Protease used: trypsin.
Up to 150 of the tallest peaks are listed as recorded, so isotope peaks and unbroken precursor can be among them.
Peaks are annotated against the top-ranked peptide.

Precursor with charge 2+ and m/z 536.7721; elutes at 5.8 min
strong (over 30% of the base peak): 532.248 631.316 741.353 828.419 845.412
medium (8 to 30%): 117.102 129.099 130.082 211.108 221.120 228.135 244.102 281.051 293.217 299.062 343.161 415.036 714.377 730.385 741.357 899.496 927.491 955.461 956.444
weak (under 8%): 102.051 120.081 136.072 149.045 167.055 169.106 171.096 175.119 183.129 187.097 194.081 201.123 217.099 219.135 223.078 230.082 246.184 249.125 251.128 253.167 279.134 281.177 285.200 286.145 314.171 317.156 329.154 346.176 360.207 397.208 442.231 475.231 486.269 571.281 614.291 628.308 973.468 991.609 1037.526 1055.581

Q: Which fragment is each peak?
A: {"175.119": "y1 +R", "475.231": "y4 +ENG", "532.248": "y5 +G", "631.316": "y6 +V", "730.385": "y7 +V", "845.412": "y8 +D", "973.468": "y9 +Q", "228.135": "b2 +VQ", "343.161": "b3 +D", "442.231": "b4 +V", "329.154": "y3-NH3", "614.291": "y6-NH3", "955.461": "y9-H2O", "956.444": "y9-NH3", "211.108": "b2-NH3", "314.171": "internal-DVV"}

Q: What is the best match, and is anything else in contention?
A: VQDVVGENGR
Confidence: confident, 99%

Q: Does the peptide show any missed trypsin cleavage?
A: No, none.

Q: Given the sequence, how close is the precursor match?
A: From the calculated m/z, 536.7727, an error of -1.2 ppm follows.